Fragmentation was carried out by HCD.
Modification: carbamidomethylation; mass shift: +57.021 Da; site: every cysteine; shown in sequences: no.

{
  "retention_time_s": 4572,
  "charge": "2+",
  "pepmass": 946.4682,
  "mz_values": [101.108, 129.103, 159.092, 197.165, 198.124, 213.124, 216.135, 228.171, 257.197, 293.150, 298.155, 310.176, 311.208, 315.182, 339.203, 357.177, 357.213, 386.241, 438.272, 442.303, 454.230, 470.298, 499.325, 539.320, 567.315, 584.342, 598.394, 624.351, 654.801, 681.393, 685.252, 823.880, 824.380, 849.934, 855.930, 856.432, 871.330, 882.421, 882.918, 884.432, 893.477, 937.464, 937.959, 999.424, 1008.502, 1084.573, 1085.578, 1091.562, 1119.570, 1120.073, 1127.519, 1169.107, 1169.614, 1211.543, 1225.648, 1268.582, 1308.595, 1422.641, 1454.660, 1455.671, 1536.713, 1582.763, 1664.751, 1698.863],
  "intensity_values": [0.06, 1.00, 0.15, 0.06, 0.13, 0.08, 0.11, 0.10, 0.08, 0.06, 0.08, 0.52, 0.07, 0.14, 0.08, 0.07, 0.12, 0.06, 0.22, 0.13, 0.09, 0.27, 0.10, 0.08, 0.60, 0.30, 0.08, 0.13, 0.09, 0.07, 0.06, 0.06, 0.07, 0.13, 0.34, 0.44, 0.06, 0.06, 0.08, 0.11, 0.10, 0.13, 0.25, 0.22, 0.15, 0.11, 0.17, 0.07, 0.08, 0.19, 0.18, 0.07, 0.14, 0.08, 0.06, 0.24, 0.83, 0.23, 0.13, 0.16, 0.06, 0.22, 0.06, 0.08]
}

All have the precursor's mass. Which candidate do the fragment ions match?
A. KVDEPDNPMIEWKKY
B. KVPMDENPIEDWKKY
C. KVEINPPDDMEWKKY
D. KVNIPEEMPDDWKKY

C, peptide KVEINPPDDMEWKKY. The matched b and y ions number 10 for A, 10 for B, 21 for C and 12 for D.

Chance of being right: 99%
Peak identities: y2 (310.176), y3 (438.272), y4 (624.351), y6 (884.432), y9 (1211.543), y10 (1308.595), y10++ (654.801), y11 (1422.641), y13 (1664.751), y14++ (882.421), b2 (228.171), b3 (357.213), b4 (470.298), b5 (584.342), b6 (681.393), b8 (893.477), b9 (1008.502), b11 (1268.582), b12 (1454.660), b13 (1582.763), b14++ (855.930), y2-NH3 (293.150), y13-H2O++ (823.880), y13-NH3++ (824.380), b3-H2O (339.203), b5-NH3 (567.315), a1 (101.108), a4 (442.303), parent-H2O++ (937.464), parent-NH3++ (937.959), internal-KK (257.197), internal-WK (315.182), internal-EIN (357.177), internal-EINP (454.230), internal-PPDDME (685.252), W immonium (159.092), b14++ isotope (856.432), y14++ isotope (882.918), b12 isotope (1455.671)